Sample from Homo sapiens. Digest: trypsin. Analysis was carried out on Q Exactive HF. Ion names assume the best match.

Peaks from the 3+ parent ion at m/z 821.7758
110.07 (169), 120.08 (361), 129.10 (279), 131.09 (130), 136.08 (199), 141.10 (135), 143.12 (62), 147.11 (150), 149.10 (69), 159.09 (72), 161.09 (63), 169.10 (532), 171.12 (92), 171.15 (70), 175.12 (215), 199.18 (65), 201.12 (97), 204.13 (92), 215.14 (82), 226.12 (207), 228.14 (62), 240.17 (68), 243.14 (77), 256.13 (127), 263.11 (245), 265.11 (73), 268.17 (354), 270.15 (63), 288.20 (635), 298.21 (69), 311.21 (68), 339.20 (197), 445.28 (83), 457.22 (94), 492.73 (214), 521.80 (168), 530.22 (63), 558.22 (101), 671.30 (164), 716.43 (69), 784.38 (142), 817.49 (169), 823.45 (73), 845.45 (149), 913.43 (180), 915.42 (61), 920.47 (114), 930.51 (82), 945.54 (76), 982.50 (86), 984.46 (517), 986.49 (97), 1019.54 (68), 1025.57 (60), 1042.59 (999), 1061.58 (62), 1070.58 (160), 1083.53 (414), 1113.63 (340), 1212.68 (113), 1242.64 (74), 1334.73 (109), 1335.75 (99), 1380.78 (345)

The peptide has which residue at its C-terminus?
Arginine, symbol R.

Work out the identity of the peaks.
175.12 y1+, 288.20 y2+, 716.43 y6+, 817.49 y7+, 945.54 y8+, 1042.59 y9+, 521.80 y9++, 1113.63 y10+, 1212.68 y11+, 1380.78 y13+, 558.22 b4+, 671.30 b5+, 784.38 b6+, 913.43 b7+, 457.22 b7++, 984.46 b8+, 492.73 b8++, 1083.53 b9+, 1025.57 y9-NH3+, 920.47 b8-CH4SO+, 1019.54 b9-CH4SO+, 530.22 a4+, 141.10 internal-PA-CO, 169.10 internal-PA, 201.12 internal-SI, 226.12 internal-PQ, 268.17 internal-AVP, 339.20 internal-AVPA, 110.07 imm. H

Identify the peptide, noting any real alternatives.
C[Carbamidomethyl]M[Oxidation]HLLLEAVPAVAPQTSILDLR (secure)

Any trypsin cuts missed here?
Missed cleavages: none.

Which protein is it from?
Peroxidasin homolog (PXDN, Q92626), residues 49 to 70.

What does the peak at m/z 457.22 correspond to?
At m/z 457.22: b7++, corresponding to the first 7 residues (CMHLLLE), charge 2+.